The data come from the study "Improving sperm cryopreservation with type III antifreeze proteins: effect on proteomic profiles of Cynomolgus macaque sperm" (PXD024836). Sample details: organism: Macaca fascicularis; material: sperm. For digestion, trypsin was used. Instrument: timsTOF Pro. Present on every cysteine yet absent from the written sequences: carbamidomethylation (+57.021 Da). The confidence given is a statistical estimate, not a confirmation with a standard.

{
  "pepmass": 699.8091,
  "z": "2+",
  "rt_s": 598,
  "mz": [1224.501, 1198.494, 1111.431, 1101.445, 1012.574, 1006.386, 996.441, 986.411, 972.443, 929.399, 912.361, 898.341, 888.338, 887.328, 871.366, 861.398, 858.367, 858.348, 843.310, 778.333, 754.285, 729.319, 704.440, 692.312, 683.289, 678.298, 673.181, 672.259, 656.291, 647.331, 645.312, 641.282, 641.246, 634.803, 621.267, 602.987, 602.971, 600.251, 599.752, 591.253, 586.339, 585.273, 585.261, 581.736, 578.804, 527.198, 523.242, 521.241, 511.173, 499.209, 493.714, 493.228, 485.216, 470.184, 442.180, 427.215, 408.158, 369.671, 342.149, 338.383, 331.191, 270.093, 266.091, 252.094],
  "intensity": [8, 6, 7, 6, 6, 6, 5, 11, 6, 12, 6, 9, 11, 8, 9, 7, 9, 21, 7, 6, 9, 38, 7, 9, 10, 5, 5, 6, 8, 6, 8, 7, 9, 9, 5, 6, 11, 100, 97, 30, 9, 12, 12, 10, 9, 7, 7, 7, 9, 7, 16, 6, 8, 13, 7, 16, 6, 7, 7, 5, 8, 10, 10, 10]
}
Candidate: SLPDGAEGSGTDHR
P(correct): 99%
Chemical formula: C55H87N19O24; Calculated monoisotopic mass: 1397.6171 Da; Mass error: -9.6 ppm; Intensity explained: 46%; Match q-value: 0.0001; Precursor neutral mass: 1397.604 Da; Peptide ends: one end was not made by the enzyme
Annotated peaks: 470.184 [int(PDGAE)] | 493.714 [y10++] | 523.242 [b6-H2O] | 585.273 [y5] | 599.752 [y12++] | 600.251 [y12++ 13C] | 656.291 [y13++] | 729.319 [y7] | 858.367 [y8] | 871.366 [b10] | 912.361 [y9-NH3] | 929.399 [y9] | 986.411 [y10] | 1101.445 [y11] | 1198.494 [y12] | 1224.501 [b13]